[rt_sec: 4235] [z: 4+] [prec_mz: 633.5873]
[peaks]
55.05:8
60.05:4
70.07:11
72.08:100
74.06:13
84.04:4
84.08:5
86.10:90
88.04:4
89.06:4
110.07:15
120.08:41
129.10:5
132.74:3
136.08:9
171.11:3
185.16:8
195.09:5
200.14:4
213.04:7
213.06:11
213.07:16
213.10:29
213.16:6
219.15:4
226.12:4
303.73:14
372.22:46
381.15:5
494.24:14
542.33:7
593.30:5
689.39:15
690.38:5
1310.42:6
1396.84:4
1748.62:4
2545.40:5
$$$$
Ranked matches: {"HGADIVTDSLVNHGVDLVFGIPGAK": "fairly confident"}
Molecular formula: C113H179N31O35 | Monoisotopic mass: 2530.3180 Da | Precursor error: +0.8 ppm | Intensity explained: 76% | Cleavages seen: 8 of 24 | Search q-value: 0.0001 | Observed mass: 2530.320 Da
Identified fragments:
- y1(2+), 74.06
- y4, 372.22
- y6, 542.33
- y7, 689.39
- b2, 195.09
- b4, 381.15
- b5, 494.24
- b6, 593.30
- y1-18, 129.10
- y2-18, 200.14
- int(GI), 171.11
- int(IV-28), 185.16
- int(IV), 213.16
- int(PGA), 226.12
- imm. S, 60.05
- imm. P, 70.07
- imm. V, 72.08
- imm. K-17, 84.08
- imm. L/I, 86.10
- imm. D, 88.04
- imm. H, 110.07
- imm. F, 120.08

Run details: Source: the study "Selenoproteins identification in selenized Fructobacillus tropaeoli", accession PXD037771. Sample species: Fructobacillus tropaeoli. Conditions of this sample: strain: CRL 2034; material: cell-free extract; medium: MRSf; time: 24 h growth; extract: size-exclusion chromatography selenium peak fraction, trypsin digest. Digestion enzyme: trypsin. Recorded with HCD fragmentation (instrument: Q Exactive HF).